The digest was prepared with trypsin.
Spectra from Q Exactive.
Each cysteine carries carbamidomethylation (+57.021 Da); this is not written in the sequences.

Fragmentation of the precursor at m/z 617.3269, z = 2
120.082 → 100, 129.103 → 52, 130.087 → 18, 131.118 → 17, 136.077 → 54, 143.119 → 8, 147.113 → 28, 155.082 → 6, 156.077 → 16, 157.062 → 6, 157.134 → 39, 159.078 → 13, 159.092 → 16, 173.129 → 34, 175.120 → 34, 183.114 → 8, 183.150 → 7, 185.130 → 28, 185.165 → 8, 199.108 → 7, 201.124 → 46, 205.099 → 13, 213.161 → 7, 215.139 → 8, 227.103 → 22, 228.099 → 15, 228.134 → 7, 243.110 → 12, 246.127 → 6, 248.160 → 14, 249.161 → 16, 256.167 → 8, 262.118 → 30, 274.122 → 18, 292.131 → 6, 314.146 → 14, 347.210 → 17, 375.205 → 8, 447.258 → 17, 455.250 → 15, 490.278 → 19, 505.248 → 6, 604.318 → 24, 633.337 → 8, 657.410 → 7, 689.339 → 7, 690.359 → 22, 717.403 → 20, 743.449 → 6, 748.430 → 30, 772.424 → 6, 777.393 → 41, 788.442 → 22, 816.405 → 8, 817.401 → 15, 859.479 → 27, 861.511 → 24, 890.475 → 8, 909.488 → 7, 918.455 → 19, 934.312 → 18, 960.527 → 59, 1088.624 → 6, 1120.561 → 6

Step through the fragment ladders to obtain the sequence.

Precursor m/z 617.3269 at 2+ works out to 1232.639 Da neutral mass.

y fragments, read from the C-terminus, starting with one water and one proton (19.018):
y1 175.120: +156.102 = R
y 490.278: +315.158 = a gap, left open
y 604.318: +114.040 = N
y 717.403: +113.085 = L/I
y 788.442: +71.039 = A
y 859.479: +71.037 = A
y 960.527: +101.048 = T
y 1120.561: +160.034 = C(+57.02)
From the final y ion to the whole peptide (MH+): 113.09 = L/I

Result: LCTAALN<315.158>R, incomplete where a mass is shown. L stands for leucine or isoleucine, which have the same mass.

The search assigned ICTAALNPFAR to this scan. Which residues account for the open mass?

Gap 315.158 -> PFA (315.158)
The whole peptide comes to 1232.634 Da, against 1232.639 measured.

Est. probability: 99%
Marked peaks:
ion	m/z
y1+	175.120
y4+	490.278
y5+	604.318
y6+	717.403
y7+	788.442
y8+	859.479
y9+	960.527
y10+	1120.561
b2+	274.122
a2+	246.127
int AAL	256.167
imm. F	120.082